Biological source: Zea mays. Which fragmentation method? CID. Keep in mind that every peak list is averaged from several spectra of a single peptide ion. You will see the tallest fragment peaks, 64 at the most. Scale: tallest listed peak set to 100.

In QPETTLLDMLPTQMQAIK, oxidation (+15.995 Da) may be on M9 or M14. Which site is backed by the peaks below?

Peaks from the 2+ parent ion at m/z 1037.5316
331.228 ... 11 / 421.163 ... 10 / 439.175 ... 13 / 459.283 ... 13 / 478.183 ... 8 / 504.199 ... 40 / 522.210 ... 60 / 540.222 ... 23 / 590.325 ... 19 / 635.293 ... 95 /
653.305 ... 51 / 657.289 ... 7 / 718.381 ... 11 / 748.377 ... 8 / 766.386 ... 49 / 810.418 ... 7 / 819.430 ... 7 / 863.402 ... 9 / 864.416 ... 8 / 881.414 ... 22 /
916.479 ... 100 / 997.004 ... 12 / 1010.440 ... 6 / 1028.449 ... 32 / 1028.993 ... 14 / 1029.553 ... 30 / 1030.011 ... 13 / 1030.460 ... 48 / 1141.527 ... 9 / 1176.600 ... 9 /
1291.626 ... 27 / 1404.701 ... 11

The site that agrees with y5 at 590.325, y6 at 718.381 and y9 at 1029.553 is M9 and not M14. Result: site M9, QPETTLLDM[Oxidation]LPTQMQAIK.

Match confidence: confident, 99%
Fragment assignments:
| m/z | ion |
|---|---|
| 331.228 | y3 |
| 459.283 | y4 |
| 590.325 | y5 |
| 718.381 | y6 |
| 819.430 | y7 |
| 916.479 | y8 |
| 1029.553 | y9 |
| 1176.600 | y10 |
| 1291.626 | y11 |
| 1404.701 | y12 |
| 439.175 | b4-NH3 |
| 540.222 | b5-NH3 |
| 653.305 | b6-NH3 |
| 766.386 | b7-NH3 |
| 881.414 | b8-NH3 |
| 1028.449 | b9-NH3 |
| 1141.527 | b10-NH3 |
| 1028.993 | parent-NH3++ |
| 657.289 | int PTQMQA |